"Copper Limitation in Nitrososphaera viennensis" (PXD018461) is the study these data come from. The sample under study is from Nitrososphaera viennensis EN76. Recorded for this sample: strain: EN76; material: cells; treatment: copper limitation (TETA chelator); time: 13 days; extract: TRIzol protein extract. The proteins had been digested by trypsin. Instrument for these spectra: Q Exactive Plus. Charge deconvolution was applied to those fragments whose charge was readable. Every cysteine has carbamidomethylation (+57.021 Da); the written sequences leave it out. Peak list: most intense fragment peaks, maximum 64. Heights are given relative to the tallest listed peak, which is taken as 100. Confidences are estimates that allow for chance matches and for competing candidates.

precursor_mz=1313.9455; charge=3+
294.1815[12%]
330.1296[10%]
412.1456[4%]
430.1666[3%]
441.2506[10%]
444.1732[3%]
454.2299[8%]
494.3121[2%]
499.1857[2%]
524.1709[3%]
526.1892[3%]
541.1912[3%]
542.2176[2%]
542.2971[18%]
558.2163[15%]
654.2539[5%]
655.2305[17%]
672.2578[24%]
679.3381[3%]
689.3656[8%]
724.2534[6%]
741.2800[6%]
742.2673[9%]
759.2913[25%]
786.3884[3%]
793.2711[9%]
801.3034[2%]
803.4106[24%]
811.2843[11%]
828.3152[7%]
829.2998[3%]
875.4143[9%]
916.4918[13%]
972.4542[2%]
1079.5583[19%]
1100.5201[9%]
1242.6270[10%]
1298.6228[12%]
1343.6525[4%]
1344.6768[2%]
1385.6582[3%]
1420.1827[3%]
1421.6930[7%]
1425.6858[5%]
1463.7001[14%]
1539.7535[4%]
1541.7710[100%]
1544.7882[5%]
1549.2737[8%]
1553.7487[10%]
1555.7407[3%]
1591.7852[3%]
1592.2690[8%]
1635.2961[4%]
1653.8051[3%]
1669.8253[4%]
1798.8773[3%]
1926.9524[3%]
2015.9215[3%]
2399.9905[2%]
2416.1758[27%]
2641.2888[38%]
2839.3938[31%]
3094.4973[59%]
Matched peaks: {"y2": 294.1815, "y3": 441.2506, "y4": 542.2971, "y5": 689.3656, "y6": 803.4106, "y7": 916.4918, "y8": 1079.5583, "y9": 1242.6270, "y12": 1541.7710, "y13": 1669.8253, "y19": 2416.1758, "y21": 2641.2888, "y23": 2839.3938, "y24(2+)": 1463.7001, "y26": 3094.4973, "b3": 330.1296, "b4": 444.1732, "b5": 558.2163, "b6": 672.2578, "b7": 759.2913, "y6-17": 786.3884, "b5-17": 541.1912, "b6-18": 654.2539, "b6-17": 655.2305, "b7-18": 741.2800, "b7-17": 742.2673, "b8-18": 828.3152, "b8-17": 829.2998, "internal NNNS": 430.1666, "internal PASPT": 454.2299}
Candidate sequences:
#1 [Acetyl]-SAENNNSSPASPTPQPHQQQQQPTTYYLNFTFFK 0.99
Mods: acetylation on the N-terminus; Chemical formula: C175H251N47O58; Monoisotopic mass: 3938.8136 Da; Precursor mass error: +0.3 ppm; Matched intensity: 77%; Backbone bonds with an ion: 20 of 33; From protein: Putative chlorite dismutase (NVIE_029620, A0A060HQ41); Order not shown by the fragments: S1-E3, P9-A10, P12-T13, P14-Q15, P16-Q21, P23-T25, F33-K34